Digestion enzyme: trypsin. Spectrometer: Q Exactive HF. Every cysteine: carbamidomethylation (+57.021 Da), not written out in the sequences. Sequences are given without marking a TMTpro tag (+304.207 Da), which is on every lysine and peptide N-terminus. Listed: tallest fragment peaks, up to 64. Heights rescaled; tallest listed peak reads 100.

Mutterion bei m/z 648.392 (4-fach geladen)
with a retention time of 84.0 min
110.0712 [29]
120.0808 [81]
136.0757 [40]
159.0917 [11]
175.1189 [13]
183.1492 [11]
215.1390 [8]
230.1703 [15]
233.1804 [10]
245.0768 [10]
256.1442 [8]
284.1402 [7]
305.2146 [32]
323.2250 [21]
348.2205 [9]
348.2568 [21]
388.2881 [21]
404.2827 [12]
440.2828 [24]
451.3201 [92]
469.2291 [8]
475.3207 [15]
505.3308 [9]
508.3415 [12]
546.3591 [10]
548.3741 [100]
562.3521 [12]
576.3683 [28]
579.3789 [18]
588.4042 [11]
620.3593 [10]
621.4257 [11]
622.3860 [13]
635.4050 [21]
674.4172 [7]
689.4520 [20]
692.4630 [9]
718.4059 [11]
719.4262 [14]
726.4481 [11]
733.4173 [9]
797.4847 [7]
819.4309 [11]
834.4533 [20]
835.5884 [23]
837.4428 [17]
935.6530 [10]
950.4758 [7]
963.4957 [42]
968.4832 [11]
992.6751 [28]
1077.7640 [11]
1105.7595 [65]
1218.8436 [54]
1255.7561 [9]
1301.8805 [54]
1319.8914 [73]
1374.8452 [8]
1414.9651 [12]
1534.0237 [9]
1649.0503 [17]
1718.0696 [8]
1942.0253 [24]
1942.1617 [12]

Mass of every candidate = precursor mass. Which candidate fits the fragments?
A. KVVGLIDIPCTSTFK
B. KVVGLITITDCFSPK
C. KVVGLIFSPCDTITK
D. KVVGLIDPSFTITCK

B. How many b and y ions match? 5 for A, 10 for B, 5 for C and 5 for D.

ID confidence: 98%
Annotated peaks: 548.3741 y(2), 451.3201 y(1), 120.0808 immonium F, 1319.8914 b(7), 1105.7595 b(5), 1218.8436 b(6), 1301.8805 b(7)-H2O, 305.2146 cleaved tag, 992.6751 b(4), 635.4050 y(3), 1649.0503 b(10), 1414.9651 b(8)-H2O, 1077.7640 a(5), 935.6530 b(3), 1534.0237 b(9), 215.1390 internal IT
Likely also present: DLSVDELAAFQK (3+), giving 579.3789 y(2), 620.3593 b(3), 719.4262 b(4), 726.4481 y(3), 797.4847 y(4), 834.4533 b(5), 963.4957 b(6)